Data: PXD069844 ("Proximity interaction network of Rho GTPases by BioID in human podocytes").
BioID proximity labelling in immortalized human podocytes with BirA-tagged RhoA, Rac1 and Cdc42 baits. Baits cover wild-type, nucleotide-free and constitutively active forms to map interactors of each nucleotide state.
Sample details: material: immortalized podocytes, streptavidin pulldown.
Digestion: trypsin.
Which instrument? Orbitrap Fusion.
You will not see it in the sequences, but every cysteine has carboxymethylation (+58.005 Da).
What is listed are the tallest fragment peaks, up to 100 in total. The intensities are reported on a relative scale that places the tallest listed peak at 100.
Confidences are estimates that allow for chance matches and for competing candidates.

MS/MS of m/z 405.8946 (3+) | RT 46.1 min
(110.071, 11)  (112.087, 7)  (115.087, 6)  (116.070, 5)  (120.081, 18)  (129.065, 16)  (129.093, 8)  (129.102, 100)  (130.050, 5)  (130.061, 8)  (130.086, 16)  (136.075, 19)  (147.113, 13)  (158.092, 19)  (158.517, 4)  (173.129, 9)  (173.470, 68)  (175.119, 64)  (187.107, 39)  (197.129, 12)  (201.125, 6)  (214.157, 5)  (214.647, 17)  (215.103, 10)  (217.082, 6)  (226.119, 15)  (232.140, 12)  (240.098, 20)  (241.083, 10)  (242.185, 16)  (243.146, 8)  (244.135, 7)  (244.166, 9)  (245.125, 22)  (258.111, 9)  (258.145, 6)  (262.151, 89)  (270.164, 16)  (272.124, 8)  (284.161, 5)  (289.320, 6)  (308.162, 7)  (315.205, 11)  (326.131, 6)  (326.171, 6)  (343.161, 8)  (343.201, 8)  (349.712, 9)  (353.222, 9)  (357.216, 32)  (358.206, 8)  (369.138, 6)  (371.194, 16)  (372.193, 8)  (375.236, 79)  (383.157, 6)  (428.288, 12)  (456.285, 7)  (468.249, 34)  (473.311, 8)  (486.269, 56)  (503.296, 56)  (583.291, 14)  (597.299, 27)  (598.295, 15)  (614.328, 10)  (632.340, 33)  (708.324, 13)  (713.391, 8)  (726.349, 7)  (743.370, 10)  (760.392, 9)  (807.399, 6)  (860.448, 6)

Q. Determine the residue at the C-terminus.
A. R, arginine.

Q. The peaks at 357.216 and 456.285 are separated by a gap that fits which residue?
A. Spacing 99.069 -> valine (V), residue mass 99.068.

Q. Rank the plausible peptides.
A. LKDVQEQLSR [98%]

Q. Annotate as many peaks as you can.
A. y_1 (175.119) | y_2 (262.151) | y_3 (375.236) | y_4 (503.296) | y_5 (632.340) | y_6 (760.392) | b_2 (242.185) | b_3 (357.216) | b_4 (456.285) | b_6 (713.391) | y_1-NH3 (158.092) | y_2-NH3 (245.125) | y_3-NH3 (358.206) | y_4-NH3 (486.269) | y_4-H2O²⁺ (243.146) | y_5-H2O (614.328) | y_5-NH3²⁺ (308.162) | y_6-NH3 (743.370) | y_6-NH3²⁺ (372.193) | b_5-NH3²⁺ (284.161) | a_4 (428.288) | internal LS-CO (173.129) | internal DV-CO (187.107) | internal LS (201.125) | internal DV (215.103) | internal QE-H2O (240.098) | internal QE (258.111) | internal DVQ (343.161) | internal KDV (343.201) | internal EQL (371.194) | R-NH3 immonium (112.087)

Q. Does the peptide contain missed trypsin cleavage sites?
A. No cut occurred after K2, so the count is 1.

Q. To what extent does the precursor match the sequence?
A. A theoretical m/z of 405.8946 puts the error at +0.1 ppm.